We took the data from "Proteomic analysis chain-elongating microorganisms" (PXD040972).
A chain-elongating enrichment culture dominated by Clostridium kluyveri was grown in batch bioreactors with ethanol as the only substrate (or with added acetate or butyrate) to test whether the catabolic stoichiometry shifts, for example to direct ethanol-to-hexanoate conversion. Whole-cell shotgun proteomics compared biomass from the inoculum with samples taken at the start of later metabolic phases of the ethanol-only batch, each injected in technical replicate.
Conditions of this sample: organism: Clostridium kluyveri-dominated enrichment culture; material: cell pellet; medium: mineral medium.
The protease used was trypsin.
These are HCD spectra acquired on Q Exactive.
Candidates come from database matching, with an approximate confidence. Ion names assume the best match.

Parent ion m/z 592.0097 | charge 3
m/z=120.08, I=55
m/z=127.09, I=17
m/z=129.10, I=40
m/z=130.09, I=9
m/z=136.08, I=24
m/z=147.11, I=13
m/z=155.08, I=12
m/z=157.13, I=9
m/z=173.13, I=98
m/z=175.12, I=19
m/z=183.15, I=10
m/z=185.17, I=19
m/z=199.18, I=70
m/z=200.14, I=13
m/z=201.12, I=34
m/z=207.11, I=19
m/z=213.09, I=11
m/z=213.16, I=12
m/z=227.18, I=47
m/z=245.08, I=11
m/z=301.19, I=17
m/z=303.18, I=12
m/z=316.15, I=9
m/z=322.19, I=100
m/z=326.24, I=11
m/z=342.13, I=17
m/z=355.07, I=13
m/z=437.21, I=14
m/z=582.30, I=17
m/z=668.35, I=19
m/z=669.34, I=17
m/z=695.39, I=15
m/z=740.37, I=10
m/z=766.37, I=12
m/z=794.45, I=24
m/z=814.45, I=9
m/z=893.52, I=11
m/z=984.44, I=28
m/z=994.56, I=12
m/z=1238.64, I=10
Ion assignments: y1 (147.11); y3 (301.19); y6 (582.30); y7 (695.39); y8 (794.45); y9 (893.52); y10 (994.56); y12 (1238.64); y13^2+ (668.35); b2 (227.18); b3 (326.24); b16^2+ (814.45); y1-H2O (129.10); y1-NH3 (130.09); a2 (199.18); int PN[Deamidated]E (342.13)
Likeliest peptide: IIVLPN[Deamidated]ETVVLSGHGPK (prob. 0.95)
Mods: deamidation on N6; Chemical formula: C81H136N20O24; Calculated monoisotopic mass: 1773.0036 Da; Mass error: +2.0 ppm; Explained intensity: 37%; Backbone bonds with an ion: 11 of 16; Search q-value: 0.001